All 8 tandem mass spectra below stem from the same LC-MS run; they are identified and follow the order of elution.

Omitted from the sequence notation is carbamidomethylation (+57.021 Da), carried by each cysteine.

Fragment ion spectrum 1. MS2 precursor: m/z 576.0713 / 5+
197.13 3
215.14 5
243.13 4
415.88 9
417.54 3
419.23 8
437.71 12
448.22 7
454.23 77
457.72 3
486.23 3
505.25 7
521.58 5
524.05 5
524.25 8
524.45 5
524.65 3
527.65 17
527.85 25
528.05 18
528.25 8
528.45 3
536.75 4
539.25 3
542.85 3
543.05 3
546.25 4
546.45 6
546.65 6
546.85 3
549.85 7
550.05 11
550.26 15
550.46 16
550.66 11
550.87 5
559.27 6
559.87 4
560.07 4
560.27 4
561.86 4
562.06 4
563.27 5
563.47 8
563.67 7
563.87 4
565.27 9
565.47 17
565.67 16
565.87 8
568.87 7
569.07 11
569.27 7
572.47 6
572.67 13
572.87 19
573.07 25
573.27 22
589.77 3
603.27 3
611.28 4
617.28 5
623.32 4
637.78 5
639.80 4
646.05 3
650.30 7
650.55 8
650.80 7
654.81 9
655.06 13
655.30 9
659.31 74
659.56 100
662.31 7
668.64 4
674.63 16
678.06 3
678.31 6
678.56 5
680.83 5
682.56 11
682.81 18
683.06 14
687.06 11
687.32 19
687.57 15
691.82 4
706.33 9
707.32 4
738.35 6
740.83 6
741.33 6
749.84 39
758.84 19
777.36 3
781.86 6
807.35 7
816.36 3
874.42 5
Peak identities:
706.33  y6
777.36  y7 +A
874.42  y8 +P
437.71  y8(2+)
559.27  y10(2+) +DK
623.32  y11(2+) +K
415.88  y11(3+)
680.83  y12(2+) +D
454.23  y12(3+)
738.35  y13(2+) +D
781.86  y14(2+) +S
521.58  y14(3+)
617.28  y17(3+) +EGT
674.63  y19(3+) +GD
527.65  y25(5+)
550.26  y26(5+) +L
243.13  b2 +EL
758.84  b15(2+)
816.36  b16(2+) +D
419.23  b8-H2O(2+)
505.25  b10-H2O(2+)
749.84  b15-H2O(2+)
807.35  b16-H2O(2+)
215.14  a2
572.47  prec-H2O(5+)
572.67  prec-NH3(5+)
527.85  y25(5+)+i
528.05  y25(5+)+2i
528.25  y25(5+)+3i
550.46  y26(5+)+i
550.66  y26(5+)+2i
550.87  y26(5+)+3i
572.87  prec-NH3(5+)+i
573.07  prec-NH3(5+)+2i
573.27  prec-NH3(5+)+3i
Peptide matches:
1. ELPKKGSDGDEGTSDDKDKPASDKDEL [high]
Share of listed intensity explained: 44%; Backbone bonds with an ion: 12 of 26; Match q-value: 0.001

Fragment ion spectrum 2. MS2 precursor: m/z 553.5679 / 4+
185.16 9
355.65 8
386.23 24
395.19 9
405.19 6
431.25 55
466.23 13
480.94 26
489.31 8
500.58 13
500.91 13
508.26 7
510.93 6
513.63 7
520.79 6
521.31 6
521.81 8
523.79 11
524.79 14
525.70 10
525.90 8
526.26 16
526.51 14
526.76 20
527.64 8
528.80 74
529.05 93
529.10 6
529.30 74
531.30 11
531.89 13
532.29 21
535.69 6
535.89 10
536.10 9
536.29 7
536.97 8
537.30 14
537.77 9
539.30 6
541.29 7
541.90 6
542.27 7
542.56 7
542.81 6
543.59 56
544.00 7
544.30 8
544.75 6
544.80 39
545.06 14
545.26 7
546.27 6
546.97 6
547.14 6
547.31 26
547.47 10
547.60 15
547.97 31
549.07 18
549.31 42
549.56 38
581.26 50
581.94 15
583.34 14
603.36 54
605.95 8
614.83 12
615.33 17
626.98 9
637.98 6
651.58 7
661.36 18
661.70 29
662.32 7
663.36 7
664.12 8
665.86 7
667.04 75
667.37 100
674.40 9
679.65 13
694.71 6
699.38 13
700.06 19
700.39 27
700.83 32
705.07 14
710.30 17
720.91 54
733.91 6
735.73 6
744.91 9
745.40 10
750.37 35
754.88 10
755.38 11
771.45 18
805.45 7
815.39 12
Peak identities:
489.31  y4
603.36  y5 +N
674.40  y6 +A
771.45  y7 +P
386.23  y7(2+)
523.79  y9(2+) +FQ
745.40  y13(2+)
667.04  y17(3+)
700.06  y18(3+) +V
583.34  b10(2+)
720.91  b12(2+) +FQ
480.94  b12(3+)
536.97  b14(3+) +PA
185.16  a2
549.07  prec-H2O(4+)
549.31  prec-NH3(4+)
537.30  b14(3+)+i
549.56  prec-NH3(4+)+i
667.37  y17(3+)+i
700.39  y18(3+)+i
Peptide matches:
1. LVQRPKTARDFQPANKRSV [high]
Share of listed intensity explained: 32%; Backbone bonds with an ion: 8 of 18; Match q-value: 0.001

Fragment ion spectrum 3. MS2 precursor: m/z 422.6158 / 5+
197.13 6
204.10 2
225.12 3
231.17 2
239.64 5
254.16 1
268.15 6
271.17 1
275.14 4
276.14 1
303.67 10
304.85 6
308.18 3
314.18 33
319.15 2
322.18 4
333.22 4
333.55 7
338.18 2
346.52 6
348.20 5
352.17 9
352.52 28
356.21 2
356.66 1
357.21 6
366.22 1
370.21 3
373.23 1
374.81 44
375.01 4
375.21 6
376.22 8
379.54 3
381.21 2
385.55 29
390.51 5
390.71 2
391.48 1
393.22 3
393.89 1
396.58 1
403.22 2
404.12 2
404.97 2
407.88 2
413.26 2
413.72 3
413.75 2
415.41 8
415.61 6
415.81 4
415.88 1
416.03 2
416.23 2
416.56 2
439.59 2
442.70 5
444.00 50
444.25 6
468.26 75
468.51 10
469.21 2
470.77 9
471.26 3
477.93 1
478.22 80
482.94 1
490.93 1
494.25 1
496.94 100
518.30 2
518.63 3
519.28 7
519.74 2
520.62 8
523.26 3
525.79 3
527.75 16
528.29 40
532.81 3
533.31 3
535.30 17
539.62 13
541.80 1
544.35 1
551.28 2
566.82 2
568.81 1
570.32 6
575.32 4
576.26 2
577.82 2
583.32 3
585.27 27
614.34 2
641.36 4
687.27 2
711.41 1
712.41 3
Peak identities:
338.18  y2 +RY
442.70  y6(2+)
478.22  y7(2+) +A
319.15  y7(3+)
527.75  y8(2+) +V
352.17  y8(3+)
585.27  y9(2+) +D
390.51  y9(3+)
271.17  b7(3+)
470.77  b8(2+) +E
314.18  b8(3+)
528.29  b9(2+) +D
352.52  b9(3+)
577.82  b10(2+) +V
385.55  b10(3+)
469.21  y7-H2O(2+)
576.26  y9-H2O(2+)
519.28  b9-H2O(2+)
568.81  b10-H2O(2+)
Peptide matches:
1. SKRRVSPEDVAKCEERY [high]
Share of listed intensity explained: 36%; Backbone bonds with an ion: 6 of 16; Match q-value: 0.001

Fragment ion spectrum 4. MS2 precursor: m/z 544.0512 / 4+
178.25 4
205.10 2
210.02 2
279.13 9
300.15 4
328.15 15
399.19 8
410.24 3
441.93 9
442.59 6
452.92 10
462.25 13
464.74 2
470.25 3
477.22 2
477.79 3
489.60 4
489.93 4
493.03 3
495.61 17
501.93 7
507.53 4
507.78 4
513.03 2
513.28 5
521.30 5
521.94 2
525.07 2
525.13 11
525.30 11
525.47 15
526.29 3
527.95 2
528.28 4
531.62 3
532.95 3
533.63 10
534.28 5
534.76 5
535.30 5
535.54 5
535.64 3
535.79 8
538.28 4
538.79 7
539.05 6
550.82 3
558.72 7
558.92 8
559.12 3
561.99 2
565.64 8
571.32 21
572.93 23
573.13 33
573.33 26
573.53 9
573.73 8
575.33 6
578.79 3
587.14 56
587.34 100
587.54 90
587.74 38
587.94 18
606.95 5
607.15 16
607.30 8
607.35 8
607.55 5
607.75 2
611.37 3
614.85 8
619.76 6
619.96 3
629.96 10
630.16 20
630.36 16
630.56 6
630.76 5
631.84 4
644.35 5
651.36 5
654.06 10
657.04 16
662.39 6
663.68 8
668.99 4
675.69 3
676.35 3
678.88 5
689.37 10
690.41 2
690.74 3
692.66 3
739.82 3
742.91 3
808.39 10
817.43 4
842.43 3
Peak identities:
205.10  y1 +W
462.25  y3 +TR
575.33  y4 +I
689.37  y5 +N
817.43  y6 +Q
550.82  b10(2+)
614.85  b11(2+) +Q
410.24  b11(3+)
678.88  b12(2+) +Q
452.92  b12(3+)
742.91  b13(2+) +Q
495.61  b13(3+)
533.63  b14(3+) +N
571.32  b15(3+) +I
657.04  b17(3+) +TR
464.74  y7-NH3(2+)
Peptide matches:
1. LRSKTKLSDAQQQNITRW [high]
Share of listed intensity explained: 14%; Backbone bonds with an ion: 7 of 17; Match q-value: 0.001

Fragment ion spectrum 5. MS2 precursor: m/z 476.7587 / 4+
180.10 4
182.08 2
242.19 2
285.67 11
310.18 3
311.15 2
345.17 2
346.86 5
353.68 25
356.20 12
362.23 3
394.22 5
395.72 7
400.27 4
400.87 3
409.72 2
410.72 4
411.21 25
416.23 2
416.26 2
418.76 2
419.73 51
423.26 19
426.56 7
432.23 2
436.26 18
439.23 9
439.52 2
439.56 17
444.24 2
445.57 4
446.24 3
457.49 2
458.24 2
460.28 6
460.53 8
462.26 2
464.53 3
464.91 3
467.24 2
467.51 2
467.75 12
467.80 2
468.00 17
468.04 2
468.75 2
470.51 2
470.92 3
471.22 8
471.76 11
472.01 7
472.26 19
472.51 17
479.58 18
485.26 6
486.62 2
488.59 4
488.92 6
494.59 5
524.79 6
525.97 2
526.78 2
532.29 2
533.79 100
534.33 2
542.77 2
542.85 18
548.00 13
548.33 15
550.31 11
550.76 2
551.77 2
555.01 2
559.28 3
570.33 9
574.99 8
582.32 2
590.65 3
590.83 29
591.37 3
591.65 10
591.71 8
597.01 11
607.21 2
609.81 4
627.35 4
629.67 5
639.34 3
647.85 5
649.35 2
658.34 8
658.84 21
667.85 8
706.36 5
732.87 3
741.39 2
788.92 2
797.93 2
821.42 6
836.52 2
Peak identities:
182.08  y1 +Y
310.18  y2 +K
423.26  y3 +L
570.33  y4 +F
285.67  y4(2+)
627.35  y5 +G
741.39  y6 +N
419.73  y7(2+) +P
559.28  b6
533.79  b10(2+)
356.20  b10(3+)
582.32  b11(2+) +P
639.34  b12(2+) +N
426.56  b12(3+)
667.85  b13(2+) +G
445.57  b13(3+)
494.59  b14(3+) +F
797.93  b15(2+) +L
574.99  b16(3+) +K
821.42  y7-NH3
411.21  y7-NH3(2+)
467.75  y8-NH3(2+)
524.79  b10-H2O(2+)
658.84  b13-H2O(2+)
732.87  b14-NH3(2+)
788.92  b15-H2O(2+)
472.26  prec-H2O(4+)
472.51  prec-NH3(4+)
242.19  internal LK
Peptide matches:
1. GSNAKTRHTLPNGFLKY [very high]
Share of listed intensity explained: 47%; Backbone bonds with an ion: 8 of 16; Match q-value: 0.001

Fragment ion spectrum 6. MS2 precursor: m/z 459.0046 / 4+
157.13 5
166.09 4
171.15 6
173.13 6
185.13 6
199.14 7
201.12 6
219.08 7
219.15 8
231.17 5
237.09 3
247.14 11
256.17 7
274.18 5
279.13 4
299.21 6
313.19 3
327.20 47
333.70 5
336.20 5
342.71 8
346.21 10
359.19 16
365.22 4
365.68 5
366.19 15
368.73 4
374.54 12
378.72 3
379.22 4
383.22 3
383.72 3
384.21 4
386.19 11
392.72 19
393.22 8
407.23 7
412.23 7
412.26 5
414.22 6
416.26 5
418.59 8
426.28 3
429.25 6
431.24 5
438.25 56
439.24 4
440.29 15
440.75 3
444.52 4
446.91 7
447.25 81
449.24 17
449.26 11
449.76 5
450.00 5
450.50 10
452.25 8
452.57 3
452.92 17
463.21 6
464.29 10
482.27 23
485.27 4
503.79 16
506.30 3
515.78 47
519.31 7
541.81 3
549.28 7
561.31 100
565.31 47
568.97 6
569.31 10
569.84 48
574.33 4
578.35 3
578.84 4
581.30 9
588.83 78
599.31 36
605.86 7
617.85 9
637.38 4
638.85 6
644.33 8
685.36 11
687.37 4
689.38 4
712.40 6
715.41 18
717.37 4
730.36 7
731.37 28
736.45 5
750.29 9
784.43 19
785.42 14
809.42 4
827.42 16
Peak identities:
447.25  y7(2+)
503.79  y8(2+) +I
336.20  y8(3+)
561.31  y9(2+) +D
374.54  y9(3+)
617.85  y10(2+) +L
431.24  y11(3+) +G
568.97  y16(3+)
485.27  b5
599.31  b7 +GG
712.40  b8 +L
827.42  b9 +D
414.22  b9(2+)
581.30  b7-H2O
809.42  b9-H2O
569.31  y16(3+)+i
Peptide matches:
1. KGALDGGLDIPHNEKRL [high]
Share of listed intensity explained: 26%; Backbone bonds with an ion: 7 of 16; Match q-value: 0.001

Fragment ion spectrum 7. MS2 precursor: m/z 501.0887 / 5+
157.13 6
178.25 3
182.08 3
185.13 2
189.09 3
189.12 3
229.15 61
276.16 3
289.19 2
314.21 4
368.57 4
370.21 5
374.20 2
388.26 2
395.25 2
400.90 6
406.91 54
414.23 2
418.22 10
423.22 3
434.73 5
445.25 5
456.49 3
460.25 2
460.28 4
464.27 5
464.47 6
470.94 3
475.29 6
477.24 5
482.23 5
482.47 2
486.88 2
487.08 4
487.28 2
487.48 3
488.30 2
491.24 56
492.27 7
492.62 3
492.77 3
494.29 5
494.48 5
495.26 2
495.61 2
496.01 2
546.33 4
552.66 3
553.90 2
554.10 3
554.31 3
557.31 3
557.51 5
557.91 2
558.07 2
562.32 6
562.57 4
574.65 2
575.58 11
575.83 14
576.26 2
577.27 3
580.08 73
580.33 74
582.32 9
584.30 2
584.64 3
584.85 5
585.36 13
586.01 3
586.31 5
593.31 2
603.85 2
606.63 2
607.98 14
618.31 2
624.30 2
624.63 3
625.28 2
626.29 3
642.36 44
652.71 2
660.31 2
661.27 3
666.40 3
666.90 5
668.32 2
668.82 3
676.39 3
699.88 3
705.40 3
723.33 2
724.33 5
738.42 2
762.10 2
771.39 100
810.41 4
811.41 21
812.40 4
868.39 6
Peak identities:
289.19  y3 +AKA
388.26  y4 +V
475.29  y5 +S
546.33  y6 +A
488.30  y10(2+)
368.57  y11(3+) +K
406.91  y12(3+) +D
445.25  y13(3+) +D
593.31  y17(3+)
464.27  y22(5+)
486.88  y23(5+) +I
185.13  b2 +AI
584.85  b11(2+)
642.36  b12(2+) +D
699.88  b13(2+) +D
586.01  b16(3+) +KTK
652.71  b18(3+) +TV
676.39  b19(3+) +A
705.40  b20(3+) +S
738.42  b21(3+) +V
762.10  b22(3+) +A
157.13  a2
464.47  y22(5+)+i
487.08  y23(5+)+i
487.28  y23(5+)+2i
487.48  y23(5+)+3i
Peptide matches:
1. AIAIKKVSELDDDKTKTVASVAKA [very high]
Share of listed intensity explained: 21%; Backbone bonds with an ion: 13 of 23; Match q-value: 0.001

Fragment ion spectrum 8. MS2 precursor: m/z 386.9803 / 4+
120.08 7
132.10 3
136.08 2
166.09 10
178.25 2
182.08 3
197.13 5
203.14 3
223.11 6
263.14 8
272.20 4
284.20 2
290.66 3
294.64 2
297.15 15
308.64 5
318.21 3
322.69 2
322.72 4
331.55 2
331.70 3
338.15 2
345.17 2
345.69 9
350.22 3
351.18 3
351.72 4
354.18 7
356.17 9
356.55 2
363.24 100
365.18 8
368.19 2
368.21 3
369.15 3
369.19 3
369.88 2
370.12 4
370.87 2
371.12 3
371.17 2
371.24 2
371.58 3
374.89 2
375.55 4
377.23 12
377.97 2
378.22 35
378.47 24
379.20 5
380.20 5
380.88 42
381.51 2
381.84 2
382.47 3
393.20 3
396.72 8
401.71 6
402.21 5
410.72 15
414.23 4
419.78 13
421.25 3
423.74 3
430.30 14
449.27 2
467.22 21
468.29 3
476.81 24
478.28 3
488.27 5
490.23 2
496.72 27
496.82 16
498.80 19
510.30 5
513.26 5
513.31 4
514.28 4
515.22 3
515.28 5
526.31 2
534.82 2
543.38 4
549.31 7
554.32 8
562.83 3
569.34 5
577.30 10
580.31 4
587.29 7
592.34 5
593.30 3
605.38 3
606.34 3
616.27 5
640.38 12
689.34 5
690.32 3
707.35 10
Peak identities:
132.10  y1 +L
363.24  y6(2+)
419.78  y7(2+) +L
476.81  y8(2+) +N
318.21  y8(3+)
356.55  y9(3+) +D
562.83  y10(2+) +G
375.55  y10(3+)
350.22  b3 +LHV
421.25  b4 +A
478.28  b5 +G
593.30  b6 +D
297.15  b6(2+)
707.35  b7 +N
354.18  b7(2+)
410.72  b8(2+) +L
468.29  y8-NH3(2+)
554.32  y10-NH3(2+)
689.34  b7-H2O
690.32  b7-NH3
345.17  b7-H2O(2+)
401.71  b8-H2O(2+)
402.21  b8-NH3(2+)
Peptide matches:
1. LHVAGDNLPARRLL [very high]
Share of listed intensity explained: 33%; Backbone bonds with an ion: 7 of 13; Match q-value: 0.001

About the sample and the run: Species sampled: Chlamydomonas reinhardtii. Co-fractionation and crosslinking mass spectrometry to discover conserved protein complexes in Chlamydomonas reinhardtii. A native cell extract was separated by size exclusion chromatography. Each fraction was crosslinked with DSSO and digested with trypsin or chymotrypsin, and each digest was run twice. Recorded for this sample: run type: fraction series; strain: UTEX 90; material: whole-cell native extract; treatment: DSSO crosslinking (0.5 mM, 1 hour); extract: size exclusion chromatography fraction of native extract; fraction: SEC fraction 15. Proteins were subjected to digestion with chymotrypsin. Peptides were fragmented with CID and the spectra were recorded on Orbitrap Fusion Lumos.